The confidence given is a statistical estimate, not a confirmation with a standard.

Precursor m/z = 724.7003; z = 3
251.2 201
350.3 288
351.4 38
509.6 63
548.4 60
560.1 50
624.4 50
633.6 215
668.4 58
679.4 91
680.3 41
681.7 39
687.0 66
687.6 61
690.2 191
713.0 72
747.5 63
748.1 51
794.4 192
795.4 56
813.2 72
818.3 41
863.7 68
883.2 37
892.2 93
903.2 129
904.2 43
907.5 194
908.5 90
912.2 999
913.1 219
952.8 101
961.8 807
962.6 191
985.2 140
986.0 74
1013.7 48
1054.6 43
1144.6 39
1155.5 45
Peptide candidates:
* LHVPKEPTDTFLDMSAWGK (99%)
Modified residues: none
Theoretical neutral mass: 2171.0721 Da
Cleavages seen: 12 of 18
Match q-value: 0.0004
Precursor neutral mass: 2171.079 Da
Peak labels:
251.2 201 b(2)
350.3 288 b(3)
351.4 38 b(3) isotope
509.6 63 b(9) 2+
548.4 60 y(5)
560.1 50 b(10) 2+
624.4 50 b(11)-H2O 2+
633.6 215 b(11) 2+
668.4 58 unknown
679.4 91 y(6)
680.3 41 y(6) isotope
681.7 39 unknown
687.0 66 unknown
687.6 61 unknown
690.2 191 b(12) 2+
713.0 72 unknown
747.5 63 b(13) 2+
748.1 51 unknown
794.4 192 y(7)
795.4 56 y(7) isotope
813.2 72 b(14) 2+
818.3 41 unknown
863.7 68 y(15) 2+
883.2 37 b(16)-H2O 2+
892.2 93 b(16) 2+
903.2 129 y(16)-H2O 2+
904.2 43 unknown
907.5 194 y(8)
908.5 90 y(8) isotope
912.2 999 y(16) 2+
913.1 219 unknown
952.8 101 y(17)-H2O 2+ or y(17)-NH3 2+
961.8 807 y(17) 2+
962.6 191 unknown
985.2 140 b(17) 2+
986.0 74 unknown
1013.7 48 b(18) 2+
1054.6 43 y(9)
1144.6 39 unknown
1155.5 45 y(10)

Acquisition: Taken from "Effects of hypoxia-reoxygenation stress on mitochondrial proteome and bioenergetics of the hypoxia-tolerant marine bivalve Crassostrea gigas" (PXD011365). The sample derives from Magallana gigas. The sample: material: gill mitochondria. The digest was prepared with trypsin. Frag. method: CID. Fragment tolerance: 0.5 m/z.